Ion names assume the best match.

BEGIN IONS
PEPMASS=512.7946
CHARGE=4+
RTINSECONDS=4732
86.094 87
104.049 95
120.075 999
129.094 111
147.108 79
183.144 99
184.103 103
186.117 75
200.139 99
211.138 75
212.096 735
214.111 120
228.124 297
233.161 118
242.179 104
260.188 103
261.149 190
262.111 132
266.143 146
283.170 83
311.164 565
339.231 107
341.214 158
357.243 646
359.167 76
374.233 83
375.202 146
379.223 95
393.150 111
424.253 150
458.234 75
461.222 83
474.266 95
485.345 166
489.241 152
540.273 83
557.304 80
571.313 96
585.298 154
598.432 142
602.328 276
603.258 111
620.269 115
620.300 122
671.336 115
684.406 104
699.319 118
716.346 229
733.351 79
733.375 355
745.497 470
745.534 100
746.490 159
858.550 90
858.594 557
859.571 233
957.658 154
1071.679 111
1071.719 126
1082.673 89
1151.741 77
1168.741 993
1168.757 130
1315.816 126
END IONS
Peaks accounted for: 357.243 [y3 +PLK], 485.345 [y4 +K], 598.432 [y5 +L], 745.497 [y6 +F], 858.594 [y7 +I], 957.658 [y8 +V], 1071.679 [y9 +N], 1168.741 [y10 +P], 1315.816 [y11 +F], 341.214 [b3 +INL], 602.328 [b5 +FN], 733.375 [b6 +M], 1151.741 [y10-NH3], 585.298 [b5-NH3], 716.346 [b6-NH3], 200.139 [a2], 375.202 [int. NLF], 424.253 [int. PNVI], 684.406 [int. PNVIFL], 86.094 [immonium L/I]
Best hit: INLFNMFPNVIFLKPLK, low, 50%; INLFNMFPNVIFIKPLK, low, 50%
The I/L forms fit the peaks equally well.

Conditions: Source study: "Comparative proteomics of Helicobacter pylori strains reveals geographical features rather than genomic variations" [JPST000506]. The sample: organism: Helicobacter pylori. The proteins had been digested by trypsin.